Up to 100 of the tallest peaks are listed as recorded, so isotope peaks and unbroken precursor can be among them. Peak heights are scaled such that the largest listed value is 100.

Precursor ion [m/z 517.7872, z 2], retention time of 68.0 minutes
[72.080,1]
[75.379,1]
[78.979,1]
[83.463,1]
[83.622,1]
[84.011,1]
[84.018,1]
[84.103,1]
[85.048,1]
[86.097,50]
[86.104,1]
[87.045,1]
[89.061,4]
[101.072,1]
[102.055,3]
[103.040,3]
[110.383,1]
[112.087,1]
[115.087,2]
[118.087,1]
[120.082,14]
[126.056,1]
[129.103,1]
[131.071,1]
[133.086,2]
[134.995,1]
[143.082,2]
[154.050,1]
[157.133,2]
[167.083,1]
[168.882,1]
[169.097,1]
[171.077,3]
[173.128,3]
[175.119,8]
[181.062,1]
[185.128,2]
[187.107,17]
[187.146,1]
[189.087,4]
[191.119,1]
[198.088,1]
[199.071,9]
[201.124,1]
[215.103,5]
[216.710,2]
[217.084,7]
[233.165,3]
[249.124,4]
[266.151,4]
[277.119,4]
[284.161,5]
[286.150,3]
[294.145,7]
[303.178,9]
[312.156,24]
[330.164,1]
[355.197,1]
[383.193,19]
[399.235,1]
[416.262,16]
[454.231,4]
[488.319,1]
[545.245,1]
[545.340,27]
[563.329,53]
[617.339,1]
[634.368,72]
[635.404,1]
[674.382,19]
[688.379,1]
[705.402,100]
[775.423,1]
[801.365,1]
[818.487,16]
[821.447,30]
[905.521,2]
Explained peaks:
Imm-L/I	86.097
Imm-Q	101.072
a1	102.055
Imm-R-NH3	112.087
int(AA-CO)	115.087
Imm-F	120.082
int(AA)	143.082
int(IA-CO)	157.133
int(SI-CO)	173.128
y1	175.119
int(IA)	185.128
a2	189.087
b2-H2O	199.071
int(SI)	201.124
b2	217.084
y2-NH3	286.150
y2	303.178
b3-H2O	312.156
b3	330.164
b4-H2O	383.193
y3-NH3	399.235
y3	416.262
b5-H2O	454.231
y4	563.329
y5-NH3	617.339
y5	634.368
y6-NH3	688.379
y6	705.402
y7	818.487
y8	905.521
Proposed sequence: ESIAAFIQR
Assignment confidence: 99%
Modifications: none
Elemental formula: C46H75N13O14
Calculated mass: 1033.5556 Da
Precursor mass error: +4.1 ppm
Neutral mass: 1033.560 Da
Residues whose order the peaks leave open: none

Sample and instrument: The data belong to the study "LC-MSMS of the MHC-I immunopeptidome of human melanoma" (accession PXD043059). Sample origin: Homo sapiens. Recorded for this sample: extract: MHC class I immunoprecipitated peptides. Proteolytic digestion was not part of the sample preparation. Analysis was carried out on orbitrap.